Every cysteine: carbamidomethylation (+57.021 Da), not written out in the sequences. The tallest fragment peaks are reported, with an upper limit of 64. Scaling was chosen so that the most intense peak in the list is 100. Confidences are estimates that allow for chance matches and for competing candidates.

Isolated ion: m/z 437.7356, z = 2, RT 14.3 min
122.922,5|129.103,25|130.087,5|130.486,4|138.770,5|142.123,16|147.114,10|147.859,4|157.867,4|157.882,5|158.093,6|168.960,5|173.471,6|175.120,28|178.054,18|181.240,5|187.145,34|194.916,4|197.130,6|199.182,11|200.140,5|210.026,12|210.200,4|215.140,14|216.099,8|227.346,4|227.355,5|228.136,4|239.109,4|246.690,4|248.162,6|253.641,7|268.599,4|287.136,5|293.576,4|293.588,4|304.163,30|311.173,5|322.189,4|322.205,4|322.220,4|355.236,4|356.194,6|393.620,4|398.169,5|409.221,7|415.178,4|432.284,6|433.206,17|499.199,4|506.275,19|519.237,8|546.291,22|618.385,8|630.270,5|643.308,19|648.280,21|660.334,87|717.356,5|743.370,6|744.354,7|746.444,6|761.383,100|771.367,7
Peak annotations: y1-NH3+ 158.093 | y1+ 175.120 | a2+ 187.145 | b2-H2O+ 197.130 | int(NL-CO) 200.140 | b2+ 215.140 | int(TN) 216.099 | int(NL) 228.136 | y2-NH3+ 287.136 | y2+ 304.163 | b3-H2O+ 311.173 | y3+ 433.206 | y4+ 546.291 | y5-NH3+ 643.308 | y5+ 660.334 | y6-H2O+ 743.370 | y6-NH3+ 744.354 | y6+ 761.383
Sequences that fit: {"ITNLEER": "almost certain"}
Modifications: none
Elemental formula: C36H63N11O14
Monoisotopic mass: 873.4556 Da
Precursor error: +1.2 ppm
Intensity explained: 56%
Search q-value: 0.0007
Source protein: Chromosome partition protein Smc (smc, Q1PZG8)
Location: 940-946
Taxon: Kuenenia stuttgartiensis
Precursor neutral mass: 873.457 Da
Order not fixed by the main ion series: none

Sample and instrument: The sample comes from Candidatus Kuenenia stuttgartensis. The sample: run type: fraction series; strain: CSTR1; material: cell extract; extract: size exclusion fraction F4 (0.5 mL); fraction: F4. Peptides were produced with trypsin as the protease. Fragment spectra were generated by HCD and measured on Orbitrap Fusion.